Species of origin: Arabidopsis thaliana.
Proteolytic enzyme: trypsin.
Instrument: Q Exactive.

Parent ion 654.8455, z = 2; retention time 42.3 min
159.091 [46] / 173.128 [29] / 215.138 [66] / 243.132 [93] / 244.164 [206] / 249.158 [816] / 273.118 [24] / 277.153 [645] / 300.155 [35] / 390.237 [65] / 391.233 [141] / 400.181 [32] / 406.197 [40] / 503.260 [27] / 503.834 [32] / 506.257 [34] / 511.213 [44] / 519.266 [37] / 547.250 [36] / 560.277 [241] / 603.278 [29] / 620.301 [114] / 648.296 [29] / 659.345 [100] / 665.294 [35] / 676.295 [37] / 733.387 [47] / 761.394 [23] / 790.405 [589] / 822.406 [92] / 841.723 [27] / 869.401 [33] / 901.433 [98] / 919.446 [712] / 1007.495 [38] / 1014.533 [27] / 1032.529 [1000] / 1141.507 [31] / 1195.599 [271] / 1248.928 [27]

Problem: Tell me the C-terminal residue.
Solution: Lysine, written K.

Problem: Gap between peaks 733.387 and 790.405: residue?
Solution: Observed 57.018, residue mass 57.021, matched to glycine (G).

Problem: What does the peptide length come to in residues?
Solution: Residues: 11.

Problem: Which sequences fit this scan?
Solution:
1) IYLEGLNDFPK - 99%

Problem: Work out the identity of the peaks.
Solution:
244.16 → y2
391.23 → y3
506.26 → y4
620.30 → y5
733.39 → y6
790.41 → y7
919.45 → y8
1032.53 → y9
1195.60 → y10
277.15 → b2
390.24 → b3
603.28 → y5-NH3
901.43 → b8-NH3
249.16 → a2
215.14 → internal LE-CO
243.13 → internal LE
300.16 → internal LEG
400.18 → internal GLND
406.20 → internal YLE